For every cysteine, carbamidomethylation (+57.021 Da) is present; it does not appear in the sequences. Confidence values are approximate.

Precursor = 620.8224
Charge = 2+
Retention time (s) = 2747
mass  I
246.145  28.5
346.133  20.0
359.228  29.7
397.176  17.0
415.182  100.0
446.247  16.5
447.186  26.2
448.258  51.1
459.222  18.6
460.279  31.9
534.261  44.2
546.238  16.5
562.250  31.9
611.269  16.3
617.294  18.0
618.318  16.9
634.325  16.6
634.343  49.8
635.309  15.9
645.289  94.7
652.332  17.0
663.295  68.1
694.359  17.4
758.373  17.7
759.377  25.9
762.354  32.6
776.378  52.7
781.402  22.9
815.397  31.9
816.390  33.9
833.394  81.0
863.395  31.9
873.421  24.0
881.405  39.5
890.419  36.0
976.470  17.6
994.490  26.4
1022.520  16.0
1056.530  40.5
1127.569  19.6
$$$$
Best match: IAGFAFWPFGK (fairly confident, 90%)
Mods: none
Monoisotopic mass: 1239.6441 Da
Precursor error: -11.1 ppm
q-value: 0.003
Species: Caulobacter vibrioides
Precursor neutral mass: 1239.630 Da
Interpreted peaks: y4 448.258; y5 634.343; y9 1056.530; y6 781.402; y10 1127.569

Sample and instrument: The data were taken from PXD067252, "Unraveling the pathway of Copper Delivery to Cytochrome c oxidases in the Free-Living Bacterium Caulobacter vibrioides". Taxonomy: Caulobacter vibrioides NA1000. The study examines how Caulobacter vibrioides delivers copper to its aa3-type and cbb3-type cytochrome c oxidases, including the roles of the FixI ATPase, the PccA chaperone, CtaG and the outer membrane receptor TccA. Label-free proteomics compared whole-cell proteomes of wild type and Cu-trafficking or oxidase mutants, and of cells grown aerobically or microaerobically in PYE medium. Proteins were cut into peptides with trypsin. Acquired on timsTOF Pro.